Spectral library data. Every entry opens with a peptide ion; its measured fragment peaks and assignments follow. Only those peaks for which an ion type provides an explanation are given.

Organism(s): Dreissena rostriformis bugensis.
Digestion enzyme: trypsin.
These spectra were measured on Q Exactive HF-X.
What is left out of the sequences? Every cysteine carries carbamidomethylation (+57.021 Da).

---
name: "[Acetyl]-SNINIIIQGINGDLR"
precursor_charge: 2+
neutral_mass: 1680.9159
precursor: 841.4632
m_z: [101.0713,102.0549,175.1191,244.0921,285.1564,329.1819,341.2173,357.1806,403.2303,454.1934,471.2239,556.3083,566.2881,567.2775,584.3033,679.3774,680.3676,855.4290,872.4558,968.5036,985.5403,1081.5953,1098.6255,1325.7455]
abundance: [7,7,40,25,11,13,10,7,13,18,6,9,6,17,13,8,10,9,75,10,100,7,81,21]
label: ["Q immonium","a1","y1","b2","internal GIN","a3","internal INI","b3","y3","b4-NH3","b4","a5","b5-H2O","b5-NH3","b5","b6-H2O","b6-NH3","y8-NH3","y8","y9-NH3","y9","y10-NH3","y10","y12"]
ID confidence: 95%

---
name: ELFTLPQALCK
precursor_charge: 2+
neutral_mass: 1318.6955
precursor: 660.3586
m_z: [101.0713,102.0554,120.0809,129.1025,130.0865,147.1127,215.1391,225.1223,243.1331,307.1424,358.6927,420.2265,473.2365,716.3745,812.4260,829.4544,930.5089,1077.5696]
abundance: [5,6,73,20,7,15,55,8,24,21,6,10,12,100,11,11,11,11]
label: ["Q immonium","a1","F immonium","y1-H2O","y1-NH3","y1","a2","b2-H2O","b2","y2","y6²⁺","y3","b4-H2O","y6","b7-NH3","b7","y8","y9"]
ID confidence: 90%